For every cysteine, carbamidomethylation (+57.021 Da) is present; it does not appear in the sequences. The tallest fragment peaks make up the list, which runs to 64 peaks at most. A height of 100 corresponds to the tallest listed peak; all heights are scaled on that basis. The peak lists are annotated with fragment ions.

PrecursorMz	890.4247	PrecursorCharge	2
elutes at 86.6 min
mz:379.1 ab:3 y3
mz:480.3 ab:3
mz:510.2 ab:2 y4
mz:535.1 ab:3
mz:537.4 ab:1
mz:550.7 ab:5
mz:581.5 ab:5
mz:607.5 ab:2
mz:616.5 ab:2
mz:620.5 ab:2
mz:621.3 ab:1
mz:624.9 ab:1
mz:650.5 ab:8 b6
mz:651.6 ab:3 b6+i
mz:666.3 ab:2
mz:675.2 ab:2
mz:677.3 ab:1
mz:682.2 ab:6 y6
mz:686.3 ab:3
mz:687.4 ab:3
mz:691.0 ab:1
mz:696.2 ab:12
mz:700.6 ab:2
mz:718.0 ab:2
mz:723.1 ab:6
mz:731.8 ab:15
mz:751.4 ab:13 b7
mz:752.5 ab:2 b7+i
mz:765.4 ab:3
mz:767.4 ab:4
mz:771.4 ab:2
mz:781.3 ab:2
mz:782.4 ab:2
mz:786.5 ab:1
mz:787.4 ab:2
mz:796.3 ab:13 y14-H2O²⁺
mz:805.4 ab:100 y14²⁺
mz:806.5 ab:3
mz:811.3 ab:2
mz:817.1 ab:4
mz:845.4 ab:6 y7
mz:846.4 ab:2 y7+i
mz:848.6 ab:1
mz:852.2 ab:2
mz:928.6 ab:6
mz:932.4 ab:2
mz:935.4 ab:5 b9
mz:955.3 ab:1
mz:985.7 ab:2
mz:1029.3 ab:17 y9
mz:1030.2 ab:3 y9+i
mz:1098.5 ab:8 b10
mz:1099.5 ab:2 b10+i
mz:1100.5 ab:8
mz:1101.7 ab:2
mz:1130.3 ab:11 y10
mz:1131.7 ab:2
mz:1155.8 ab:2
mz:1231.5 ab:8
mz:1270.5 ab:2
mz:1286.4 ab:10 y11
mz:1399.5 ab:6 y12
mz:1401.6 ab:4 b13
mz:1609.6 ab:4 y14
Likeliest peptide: AVPIIRTPSYGDMCAE
Posterior probability: 0.99
Modified residues: only the fixed ones
Chemical formula: C76H122N20O25S2
Calculated monoisotopic mass: 1778.8331 Da
Precursor mass error: +1.0 ppm
Intensity explained: 63%
Bond coverage: 9 of 15
From protein: Putative leucine--tRNA ligase, cytoplasmic (lrs1, Q10490)
Location: 452-467
Protein's organism: Schizosaccharomyces pombe
Measured neutral mass: 1778.835 Da
Order not fixed by the main ion series: A1-V2, P3-I4, P8-S9, G11-D12, C14-E16

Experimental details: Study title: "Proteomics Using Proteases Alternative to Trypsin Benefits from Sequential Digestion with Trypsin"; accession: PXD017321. The analysed material came from Schizosaccharomyces pombe OY26. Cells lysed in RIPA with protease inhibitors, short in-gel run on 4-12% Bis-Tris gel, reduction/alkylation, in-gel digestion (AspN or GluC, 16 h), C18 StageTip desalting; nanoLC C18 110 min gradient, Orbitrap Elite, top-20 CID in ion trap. Sample conditions: strain: oy26; material: whole cell lysate; extract: in-gel digest with GluC. The proteins underwent Glu-C digestion. Note that the data were acquired on LTQ Orbitrap Elite with CID fragmentation. The fragment scans are low resolution (about ±0.5 m/z).